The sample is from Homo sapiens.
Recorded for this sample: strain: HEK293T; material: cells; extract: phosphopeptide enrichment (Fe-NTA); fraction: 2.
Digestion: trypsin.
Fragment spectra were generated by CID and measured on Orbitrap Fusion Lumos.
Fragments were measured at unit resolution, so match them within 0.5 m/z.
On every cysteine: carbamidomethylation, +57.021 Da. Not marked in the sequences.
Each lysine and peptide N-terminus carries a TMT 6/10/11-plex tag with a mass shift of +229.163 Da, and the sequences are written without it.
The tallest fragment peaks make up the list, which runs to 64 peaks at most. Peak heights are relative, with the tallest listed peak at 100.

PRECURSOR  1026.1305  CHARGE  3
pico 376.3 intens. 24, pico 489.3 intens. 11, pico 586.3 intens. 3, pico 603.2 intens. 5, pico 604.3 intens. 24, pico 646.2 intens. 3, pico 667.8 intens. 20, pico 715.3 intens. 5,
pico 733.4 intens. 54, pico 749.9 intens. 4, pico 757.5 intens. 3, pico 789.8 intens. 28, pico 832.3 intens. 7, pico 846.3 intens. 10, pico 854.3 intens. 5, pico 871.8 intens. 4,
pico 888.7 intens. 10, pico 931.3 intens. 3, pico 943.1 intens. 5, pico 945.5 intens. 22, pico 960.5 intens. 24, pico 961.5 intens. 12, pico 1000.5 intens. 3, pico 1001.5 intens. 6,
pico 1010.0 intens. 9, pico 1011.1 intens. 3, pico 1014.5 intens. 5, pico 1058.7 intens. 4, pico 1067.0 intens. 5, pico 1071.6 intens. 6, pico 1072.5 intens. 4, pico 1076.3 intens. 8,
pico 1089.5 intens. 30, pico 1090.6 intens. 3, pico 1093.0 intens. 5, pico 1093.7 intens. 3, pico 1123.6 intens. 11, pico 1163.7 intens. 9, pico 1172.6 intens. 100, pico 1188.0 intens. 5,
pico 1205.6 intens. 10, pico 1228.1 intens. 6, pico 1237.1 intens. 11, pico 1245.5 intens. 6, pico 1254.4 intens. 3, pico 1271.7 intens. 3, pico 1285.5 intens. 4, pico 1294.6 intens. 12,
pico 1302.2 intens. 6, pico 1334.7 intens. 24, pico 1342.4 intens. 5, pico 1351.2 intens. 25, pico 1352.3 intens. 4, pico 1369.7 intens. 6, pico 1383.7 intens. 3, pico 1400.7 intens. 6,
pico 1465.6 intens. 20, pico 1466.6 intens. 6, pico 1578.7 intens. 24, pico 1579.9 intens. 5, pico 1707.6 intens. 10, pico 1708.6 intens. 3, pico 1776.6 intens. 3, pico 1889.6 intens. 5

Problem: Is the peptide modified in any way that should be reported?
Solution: Modified: yes (phosphorylation on S14).

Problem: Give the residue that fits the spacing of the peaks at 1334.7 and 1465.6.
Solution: The distance between the peaks is 130.9, which fits the residue mass of methionine (M), 131.0.

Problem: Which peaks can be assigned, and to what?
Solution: y(1) at 376.3, y(2) at 489.3, y(3)-H2O at 586.3, y(3) at 604.3, b(4) at 646.2, b(10)++ at 667.8, y(4)-H2O at 715.3, y(4) at 733.4, y(10)++ at 749.9, y(11)-H3PO4++ at 757.5, b(12)++ at 789.8, b(6) at 832.3, y(5) at 846.3, b(13)++ at 854.3, y(12)++ at 871.8, b(14)-H3PO4++ at 888.7, b(15)-H3PO4++ at 945.5, y(6) at 960.5, b(16)-H3PO4++ at 1010.0, b(17)-H3PO4++ at 1067.0, y(7)-H2O at 1071.6, b(8) at 1076.3, y(7) at 1089.5, y(7) 13C at 1090.6, b(18)-H2O++ at 1163.7, b(18)++ at 1172.6, b(9) at 1205.6, b(19)-H2O++ at 1228.1, b(19)++ at 1237.1, b(20)-H3PO4++ at 1245.5, y(9)-H3PO4 at 1271.7, b(20)-H2O++ at 1285.5, b(20)++ at 1294.6, b(21)-H3PO4++ at 1302.2, b(10) at 1334.7, b(21)++ at 1351.2, y(9) at 1369.7, y(10)-H3PO4 at 1400.7, b(11) at 1465.6, b(11) 13C at 1466.6, b(12) at 1578.7, b(12) 13C at 1579.9, b(13) at 1707.6, b(13) 13C at 1708.6, b(14)-H3PO4 at 1776.6

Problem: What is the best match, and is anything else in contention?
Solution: ATEDGEEDEEMIES[+79.9663]IENLEDLK
Conf.: 99%
Alternatives: -

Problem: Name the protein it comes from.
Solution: DNA replication licensing factor MCM2 (MCM2, P49736), residues 157 to 178.

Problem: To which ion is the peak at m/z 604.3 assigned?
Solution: The peak at m/z 604.3 belongs to y(3), i.e. the last 3 residues (DLK), charge 1+.